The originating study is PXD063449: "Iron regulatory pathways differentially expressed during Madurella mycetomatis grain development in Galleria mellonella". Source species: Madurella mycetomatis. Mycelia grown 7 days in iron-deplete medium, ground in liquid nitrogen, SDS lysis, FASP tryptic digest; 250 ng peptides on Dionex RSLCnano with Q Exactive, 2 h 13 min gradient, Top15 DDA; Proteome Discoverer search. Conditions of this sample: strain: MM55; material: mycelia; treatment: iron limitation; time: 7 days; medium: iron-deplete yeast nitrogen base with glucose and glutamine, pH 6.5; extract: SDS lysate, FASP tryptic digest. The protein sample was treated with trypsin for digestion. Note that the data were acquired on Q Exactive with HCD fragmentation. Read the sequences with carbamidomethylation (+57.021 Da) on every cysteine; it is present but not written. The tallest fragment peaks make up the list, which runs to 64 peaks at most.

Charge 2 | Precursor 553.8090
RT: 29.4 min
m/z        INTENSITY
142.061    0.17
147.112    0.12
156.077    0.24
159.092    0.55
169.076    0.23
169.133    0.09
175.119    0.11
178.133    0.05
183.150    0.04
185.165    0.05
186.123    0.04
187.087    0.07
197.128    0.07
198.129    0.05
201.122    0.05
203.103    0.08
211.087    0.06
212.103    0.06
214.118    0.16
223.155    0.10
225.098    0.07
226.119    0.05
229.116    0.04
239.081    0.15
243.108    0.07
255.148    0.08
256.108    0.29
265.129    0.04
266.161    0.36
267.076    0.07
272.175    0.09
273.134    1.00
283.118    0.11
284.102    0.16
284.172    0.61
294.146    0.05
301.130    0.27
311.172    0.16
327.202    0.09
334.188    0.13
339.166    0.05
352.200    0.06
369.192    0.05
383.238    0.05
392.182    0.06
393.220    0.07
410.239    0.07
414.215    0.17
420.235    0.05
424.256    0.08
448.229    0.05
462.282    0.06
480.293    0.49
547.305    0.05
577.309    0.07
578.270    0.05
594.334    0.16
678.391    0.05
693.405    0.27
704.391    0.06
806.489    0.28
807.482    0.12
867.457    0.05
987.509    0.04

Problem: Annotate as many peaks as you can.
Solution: y1 +K at 147.112, y2 +H at 284.172, y3 +V at 383.238, y4 +P at 480.293, y5 +N at 594.334, y6 +V at 693.405, y7 +I at 806.489, b2 +NW at 301.130, b3 +I at 414.215, y2-H2O at 266.161, y4-H2O at 462.282, y5-NH3 at 577.309, b2-H2O at 283.118, b2-NH3 at 284.102, a2 at 273.134, int. PV-CO at 169.133, int. VN-CO at 186.123, int. PV at 197.128, int. NP at 212.103, int. VN at 214.118, int. VNP at 311.172, int. IVN at 327.202, int. PVH at 334.188, int. VNPV at 410.239, int. IVNP at 424.256, int. NPVH at 448.229, imm(W) at 159.092

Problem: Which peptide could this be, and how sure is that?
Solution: NWIVNPVHK (prob. 99%)

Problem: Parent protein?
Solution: Ribosomal protein L15 (MMYC01_209654, A0A175VSV2), residues 149 to 157.

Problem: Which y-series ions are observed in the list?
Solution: y1, y2, y3, y4, y5, y6 and y7.

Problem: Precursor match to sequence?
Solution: Calc. m/z 553.8089, error +0.2 ppm.

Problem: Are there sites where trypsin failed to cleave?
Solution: Missed cleavages: none.